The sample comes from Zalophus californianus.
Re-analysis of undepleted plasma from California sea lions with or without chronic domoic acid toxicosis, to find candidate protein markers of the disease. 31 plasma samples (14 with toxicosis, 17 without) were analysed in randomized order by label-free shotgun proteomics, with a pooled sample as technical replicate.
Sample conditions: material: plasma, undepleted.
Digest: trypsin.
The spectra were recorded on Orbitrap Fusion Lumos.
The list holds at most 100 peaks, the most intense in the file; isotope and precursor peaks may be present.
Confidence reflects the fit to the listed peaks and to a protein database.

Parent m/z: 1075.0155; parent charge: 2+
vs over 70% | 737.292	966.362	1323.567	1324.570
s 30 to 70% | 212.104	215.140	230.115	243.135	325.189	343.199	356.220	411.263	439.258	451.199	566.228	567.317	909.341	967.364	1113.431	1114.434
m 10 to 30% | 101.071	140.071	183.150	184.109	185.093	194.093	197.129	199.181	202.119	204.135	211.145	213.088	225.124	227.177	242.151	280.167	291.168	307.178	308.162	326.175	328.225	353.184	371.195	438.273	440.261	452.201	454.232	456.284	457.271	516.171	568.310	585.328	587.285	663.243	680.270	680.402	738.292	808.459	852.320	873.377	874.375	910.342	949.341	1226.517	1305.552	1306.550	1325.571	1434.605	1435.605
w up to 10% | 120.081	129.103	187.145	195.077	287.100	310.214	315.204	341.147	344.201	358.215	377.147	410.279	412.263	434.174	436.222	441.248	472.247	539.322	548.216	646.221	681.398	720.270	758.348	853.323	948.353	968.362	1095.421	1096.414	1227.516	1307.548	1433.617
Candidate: QTLLELQPLFGGN(deam)GNDC(cam)SGK
P(correct): 0.99
Runners-up: none close
PTMs: deamidation on N13 and carbamidomethylation on C17; Elemental formula: C91H145N25O33S; Mass error: +0.3 ppm; Share of listed intensity explained: 85%; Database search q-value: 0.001; Protein: Serotransferrin (LOC113916747, A0A6J2CBT6); Position in protein: 629-648; Species: Zalophus californianus
Peak annotations: a1 at 101.071, immonium F at 120.081, y1-H2O at 129.103, internal-PL-CO at 183.150, internal-TL-CO at 187.145, internal-TL-H2O at 197.129, internal-LL-CO at 199.181, a2 at 202.119, y2 at 204.135, internal-PL at 211.145, b2-H2O at 212.104, b2-NH3 at 213.088, internal-TL at 215.140, internal-LE-H2O at 225.124, internal-LL at 227.177, b2 at 230.115, internal-LQ at 242.151, internal-LE at 243.135, internal-N(deam)GN at 287.100, y3 at 291.168, internal-TLL-H2O at 310.214, a3 at 315.204, b3-H2O at 325.189, b3-NH3 at 326.175, internal-TLL at 328.225, b3 at 343.199, b3 M+1 at 344.201, internal-ELQ-H2O at 353.184, internal-LLE at 356.220, internal-PLF at 358.215, internal-ELQ at 371.195, internal-FGGN(deam) at 377.147, y4-NH3 at 434.174, b4-H2O at 438.273, b4-NH3 at 439.258, b4-NH3 M+1 at 440.261, y4 at 451.199, y4 M+1 at 452.201, b4 at 456.284, internal-TLLE at 457.271, y5-H2O at 548.216, y5 at 566.228, b5-H2O at 567.317, b5 at 585.328, internal-PLFGGN(deam) at 587.285, y6-NH3 at 663.243, y6 at 680.270, b6-H2O at 680.402, y7-NH3 at 720.270, y7 at 737.292, y7 M+1 at 738.292, b7-H2O at 808.459, y8 at 852.320, y8 M+1 at 853.323, y9 at 909.341, y9 M+1 at 910.342, y10-H2O at 948.353, y10-NH3 at 949.341, y10 at 966.362, y10 M+1 at 967.364, y10 M+2 at 968.362, y11-H2O at 1095.421, y11-NH3 at 1096.414, y11 at 1113.431, y11 M+1 at 1114.434, y12 at 1226.517, y12 M+1 at 1227.516, y13-H2O at 1305.552, y13-NH3 at 1306.550, y13-NH3 M+1 at 1307.548, y13 at 1323.567, y13 M+1 at 1324.570, y13 M+2 at 1325.571, y14-H2O at 1433.617, y14-NH3 at 1434.605, y14-NH3 M+1 at 1435.605